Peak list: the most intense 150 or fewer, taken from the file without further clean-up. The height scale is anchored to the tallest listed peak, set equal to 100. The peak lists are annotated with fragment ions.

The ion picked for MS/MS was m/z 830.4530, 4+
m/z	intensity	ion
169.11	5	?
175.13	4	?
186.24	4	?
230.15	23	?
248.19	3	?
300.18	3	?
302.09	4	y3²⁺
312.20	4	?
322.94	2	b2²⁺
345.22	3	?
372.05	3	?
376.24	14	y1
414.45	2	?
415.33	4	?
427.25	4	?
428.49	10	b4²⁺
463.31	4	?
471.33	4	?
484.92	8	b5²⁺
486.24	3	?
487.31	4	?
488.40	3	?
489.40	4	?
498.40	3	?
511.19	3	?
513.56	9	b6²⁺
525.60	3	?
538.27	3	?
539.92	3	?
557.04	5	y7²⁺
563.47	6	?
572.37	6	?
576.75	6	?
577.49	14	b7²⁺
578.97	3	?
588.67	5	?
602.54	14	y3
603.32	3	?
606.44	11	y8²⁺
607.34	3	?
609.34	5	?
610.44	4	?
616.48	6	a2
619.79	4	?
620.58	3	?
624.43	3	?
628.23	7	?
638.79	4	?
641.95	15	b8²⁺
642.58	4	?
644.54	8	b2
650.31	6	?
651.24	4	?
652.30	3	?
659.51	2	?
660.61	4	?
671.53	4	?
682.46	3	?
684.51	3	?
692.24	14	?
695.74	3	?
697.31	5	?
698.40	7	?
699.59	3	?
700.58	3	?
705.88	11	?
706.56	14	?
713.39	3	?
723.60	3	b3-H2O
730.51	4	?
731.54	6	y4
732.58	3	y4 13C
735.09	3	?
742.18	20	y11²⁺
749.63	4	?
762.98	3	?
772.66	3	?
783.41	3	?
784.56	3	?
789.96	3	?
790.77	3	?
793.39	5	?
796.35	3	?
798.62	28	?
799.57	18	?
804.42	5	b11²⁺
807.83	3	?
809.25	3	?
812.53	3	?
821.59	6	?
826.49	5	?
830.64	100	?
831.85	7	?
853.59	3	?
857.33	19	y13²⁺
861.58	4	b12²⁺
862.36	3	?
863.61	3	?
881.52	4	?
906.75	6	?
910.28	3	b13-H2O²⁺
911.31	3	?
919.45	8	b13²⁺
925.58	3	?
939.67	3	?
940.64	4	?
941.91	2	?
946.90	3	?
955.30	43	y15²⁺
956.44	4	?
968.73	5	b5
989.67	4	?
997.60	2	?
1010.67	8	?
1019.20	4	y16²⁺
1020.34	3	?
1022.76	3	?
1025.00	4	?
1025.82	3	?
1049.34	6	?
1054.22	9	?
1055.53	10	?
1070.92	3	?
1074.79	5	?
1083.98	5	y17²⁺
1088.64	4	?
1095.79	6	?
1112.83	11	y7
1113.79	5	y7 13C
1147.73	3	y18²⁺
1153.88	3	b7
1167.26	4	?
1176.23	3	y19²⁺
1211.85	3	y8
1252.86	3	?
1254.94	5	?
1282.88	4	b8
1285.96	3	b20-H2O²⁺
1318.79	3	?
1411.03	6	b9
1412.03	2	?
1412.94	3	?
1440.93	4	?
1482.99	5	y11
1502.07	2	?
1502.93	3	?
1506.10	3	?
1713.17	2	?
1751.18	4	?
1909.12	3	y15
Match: (tmt)-GK(tmt)PNIGQEQPVDDAAEVPQREPEK(tmt), probability 99%
PTMs: a TMT 6/10/11-plex tag on the N-terminus, a TMT 6/10/11-plex tag on K2 and a TMT 6/10/11-plex tag on K24; Formula: C135[13C]12H239N36[15N]3O47; Calculated mass: 3317.7824 Da; Precursor mass error: +0.1 ppm; Share of listed intensity explained: 32%; Cleavages seen: 15 of 23; From protein: Protein OS-9 (OS9, Q13438); Protein positions: 379-402; Neutral mass: 3317.783 Da

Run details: This one is from Homo sapiens. For digestion, trypsin was used. Peptides were fragmented with HCD and the spectra were recorded on Orbitrap Fusion. Fragment tolerance: 0.5 m/z.